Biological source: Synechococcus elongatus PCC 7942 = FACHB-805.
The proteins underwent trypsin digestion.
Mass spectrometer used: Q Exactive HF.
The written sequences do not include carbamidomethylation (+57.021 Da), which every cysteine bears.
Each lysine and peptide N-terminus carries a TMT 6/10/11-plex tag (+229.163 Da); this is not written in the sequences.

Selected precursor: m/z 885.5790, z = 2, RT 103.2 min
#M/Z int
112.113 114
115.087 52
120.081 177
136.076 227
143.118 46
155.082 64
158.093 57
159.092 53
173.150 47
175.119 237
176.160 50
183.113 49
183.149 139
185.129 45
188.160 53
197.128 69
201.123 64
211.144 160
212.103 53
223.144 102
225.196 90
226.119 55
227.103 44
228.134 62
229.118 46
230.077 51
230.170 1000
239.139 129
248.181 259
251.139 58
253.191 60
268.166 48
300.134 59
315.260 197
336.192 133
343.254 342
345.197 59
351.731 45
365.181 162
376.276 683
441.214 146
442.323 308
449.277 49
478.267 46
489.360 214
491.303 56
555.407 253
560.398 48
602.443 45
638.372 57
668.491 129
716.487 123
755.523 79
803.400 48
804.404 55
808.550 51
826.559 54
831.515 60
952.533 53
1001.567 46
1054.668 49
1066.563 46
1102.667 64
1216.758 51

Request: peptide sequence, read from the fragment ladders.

With a charge of 2+, the precursor at m/z 885.5790 amounts to 1769.143 Da as a neutral molecule.

y series, C-terminal residue first, counted from water plus a proton (19.018):
y1 376.276: +357.258 = K(+229.16)
y2 489.360: +113.084 = L/I
y3 602.443: +113.083 = L/I
y4 716.487: +114.044 = N
y5 831.515: +115.028 = D
y? 1102.667: +271.152 = a stretch of undetermined residues
Final y -> MH+: 667.48 = a stretch of undetermined residues

b ions read from the N-terminal end; the starting point is a proton (1.007):
b1 343.254: +342.247 = L/I with the terminal +229.16
b2 442.323: +99.069 = V
b3 555.407: +113.084 = L/I
b4 668.491: +113.084 = L/I
b5 755.523: +87.032 = S
b6 826.559: +71.036 = A
b8 1054.668: +228.109 = a gap that may be D + L/I, or E + V, or M + P (this step gives no order)

Across the two ladders, b 826.559 to the complement of y 831.515: 113.08 = L/I

Peptide match IVLLSAIDNLIK; calc. mass 1769.143 Da. The mass differences alone cannot distinguish L from I.

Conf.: 99%
What each peak is: 376.28 = y1, 489.36 = y2, 602.44 = y3, 716.49 = y4, 831.52 = y5, 1102.67 = y8, 343.25 = b1, 442.32 = b2, 555.41 = b3, 668.49 = b4, 755.52 = b5, 826.56 = b6, 1054.67 = b8, 808.55 = b6-18, 315.26 = a1, 230.17 = intact tag